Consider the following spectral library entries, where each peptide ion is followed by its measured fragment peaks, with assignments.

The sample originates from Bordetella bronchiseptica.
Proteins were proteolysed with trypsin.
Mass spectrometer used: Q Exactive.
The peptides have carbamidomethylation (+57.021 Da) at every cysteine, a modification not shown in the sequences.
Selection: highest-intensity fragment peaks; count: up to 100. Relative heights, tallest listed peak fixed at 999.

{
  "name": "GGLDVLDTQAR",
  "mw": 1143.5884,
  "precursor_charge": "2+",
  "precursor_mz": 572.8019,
  "mz": [101.072, 102.055, 104.425, 110.072, 112.087, 115.051, 115.087, 116.071, 120.081, 125.438, 127.086, 129.102, 130.066, 130.087, 136.076, 141.102, 142.523, 143.118, 145.097, 147.113, 155.081, 157.097, 157.134, 158.092, 159.092, 167.080, 169.097, 169.134, 171.113, 173.092, 173.129, 175.119, 177.103, 183.113, 185.091, 185.128, 185.165, 187.072, 187.090, 187.108, 187.143, 191.118, 197.129, 199.180, 201.123, 213.088, 213.161, 215.102, 215.139, 226.120, 228.134, 229.119, 239.117, 242.149, 244.129, 244.163, 246.156, 253.168, 254.151, 304.163, 329.147, 330.165, 343.162, 417.702, 455.166, 475.261, 490.224, 563.372, 565.277, 590.291, 703.377, 802.435, 813.407, 917.465, 918.480],
  "rel": [261, 355, 360, 980, 191, 107, 183, 153, 926, 88, 107, 999, 143, 332, 779, 306, 97, 303, 119, 292, 135, 157, 206, 281, 203, 92, 351, 161, 300, 265, 232, 933, 260, 150, 130, 172, 229, 143, 99, 185, 216, 103, 231, 102, 257, 99, 160, 113, 236, 119, 266, 354, 100, 102, 131, 132, 147, 146, 138, 112, 197, 122, 488, 200, 99, 544, 98, 96, 109, 430, 750, 184, 126, 388, 136],
  "annotation": ["Imm-Q", "", "", "", "Imm-R-NH3", "b2", "", "", "", "", "", "", "", "", "", "", "", "", "", "", "", "", "", "y1-NH3", "", "", "", "", "", "", "", "y1", "", "", "", "", "", "", "", "", "", "", "", "", "", "", "", "", "", "", "b3", "", "", "", "", "", "y2", "", "", "", "", "internal LDT", "b4", "", "", "y4", "", "", "", "y5", "y6", "y7", "", "y8", ""]
}
ID confidence: 99%

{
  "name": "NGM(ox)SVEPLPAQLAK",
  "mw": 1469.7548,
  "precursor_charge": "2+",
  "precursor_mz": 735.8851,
  "mz": [101.071, 102.055, 104.431, 104.438, 105.852, 110.072, 112.087, 120.081, 127.087, 129.102, 130.086, 136.076, 141.102, 143.118, 147.113, 157.097, 157.132, 158.092, 169.097, 173.128, 175.119, 183.149, 185.165, 187.143, 197.129, 201.125, 205.064, 207.111, 208.949, 210.025, 212.102, 213.159, 215.137, 216.097, 218.150, 223.071, 235.074, 240.135, 253.092, 262.723, 263.103, 284.070, 297.154, 302.079, 319.106, 331.233, 340.159, 371.100, 388.127, 410.239, 417.733, 481.274, 513.310, 627.380, 728.448, 835.436, 837.518, 871.367, 948.556, 966.565, 999.498, 1040.771, 1057.552, 1152.661],
  "rel": [480, 261, 308, 235, 122, 795, 152, 527, 153, 999, 234, 638, 233, 272, 455, 150, 174, 136, 261, 194, 820, 231, 138, 307, 147, 183, 162, 170, 112, 156, 160, 154, 167, 215, 127, 144, 139, 134, 170, 120, 131, 137, 442, 279, 503, 167, 124, 177, 194, 278, 247, 190, 237, 786, 162, 142, 833, 170, 264, 277, 150, 145, 283, 194],
  "annotation": ["Imm-Q", "Imm-E", "", "", "", "", "", "", "", "y1-H2O", "y1-NH3", "", "", "", "y1", "", "", "", "", "", "", "", "", "", "", "y2-NH3", "", "", "", "", "", "", "", "", "y2", "", "", "", "", "", "", "", "internal PAQ", "b3-NH3", "b3", "y3", "", "", "b4-H2O", "internal LPAQ", "", "internal PAQLA", "", "y6", "", "", "y8", "", "y9-H2O", "y9", "", "", "", "y11"]
}
ID confidence: 99%

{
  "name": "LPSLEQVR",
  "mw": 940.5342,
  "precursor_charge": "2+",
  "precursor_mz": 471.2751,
  "mz": [101.072, 102.056, 104.463, 104.469, 104.664, 112.088, 116.071, 120.081, 129.102, 136.076, 142.667, 143.117, 147.113, 157.097, 157.109, 158.092, 167.081, 170.239, 171.113, 173.129, 175.119, 181.061, 183.114, 183.150, 185.092, 197.128, 201.123, 202.374, 211.144, 217.082, 228.135, 235.145, 240.098, 244.166, 245.078, 257.161, 258.109, 274.187, 280.166, 294.181, 298.175, 330.165, 346.725, 370.761, 371.018, 371.197, 385.219, 397.868, 402.247, 414.733, 417.832, 417.882, 450.048, 458.224, 513.275, 531.289, 550.279, 550.360, 644.373, 679.325, 713.396, 714.390, 731.406, 741.388, 745.430, 828.457, 842.375],
  "rel": [27, 25, 67, 25, 22, 28, 38, 84, 34, 134, 24, 26, 61, 181, 33, 41, 59, 20, 30, 125, 169, 33, 39, 151, 188, 24, 66, 19, 73, 82, 51, 76, 21, 40, 39, 32, 49, 46, 66, 35, 43, 24, 22, 22, 22, 37, 37, 23, 157, 200, 30, 33, 22, 29, 30, 228, 69, 27, 358, 38, 54, 29, 999, 42, 21, 235, 24],
  "annotation": ["Imm-Q", "Imm-E", "", "", "", "Imm-R-NH3", "", "", "", "", "", "", "", "internal PS-CO", "y1-H2O", "y1-NH3", "internal PS-H2O", "", "", "internal SL-CO", "y1", "", "internal SL-H2O", "a2", "internal PS", "", "internal SL", "", "b2", "", "internal QV", "", "internal EQ-H2O", "", "", "y2-NH3", "internal EQ", "y2", "b3-H2O", "", "b3", "internal SLE", "", "", "", "", "y3-NH3", "", "y3", "y7^2", "", "", "", "internal SLEQ", "y4-H2O", "y4", "", "", "y5", "", "y6-H2O", "", "y6", "", "", "y7", ""]
}
ID confidence: 99%